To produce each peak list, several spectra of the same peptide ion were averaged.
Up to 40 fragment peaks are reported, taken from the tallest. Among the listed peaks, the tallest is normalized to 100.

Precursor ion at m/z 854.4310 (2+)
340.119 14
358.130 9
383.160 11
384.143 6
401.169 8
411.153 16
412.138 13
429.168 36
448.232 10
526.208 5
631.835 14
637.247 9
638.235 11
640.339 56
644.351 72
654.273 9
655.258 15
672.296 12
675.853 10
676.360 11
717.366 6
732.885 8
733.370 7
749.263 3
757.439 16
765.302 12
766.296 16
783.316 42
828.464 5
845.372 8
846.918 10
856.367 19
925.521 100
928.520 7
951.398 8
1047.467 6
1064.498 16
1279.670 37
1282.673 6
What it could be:
1) ENGGAPEQPALPVAETK, probability 0.99
Cleavages seen: 10 of 16
Peak labels: 925.521 y(9); 644.351 y(6); 640.339 y(12) 2+; 783.316 b(8); 1279.670 y(12); 429.168 b(5); 766.296 b(8)-NH3; 1064.498 b(11); 411.153 b(5)-H2O; 757.439 y(7); 655.258 b(7); 340.119 b(4)-H2O; 631.835 y(12)-NH3 2+; 412.138 b(5)-NH3; 765.302 b(8)-H2O; 638.235 b(7)-NH3; 676.360 y(13) 2+ 13C; 448.232 y(4); 675.853 y(13) 2+; 637.247 b(7)-H2O; 358.130 b(4); 732.885 y(15) 2+; 951.398 b(10); 401.169 a(5); 1047.467 b(11)-NH3; 526.208 b(6); 828.464 y(8)

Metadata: Sample: Zea mays. Fragmentation technique: CID.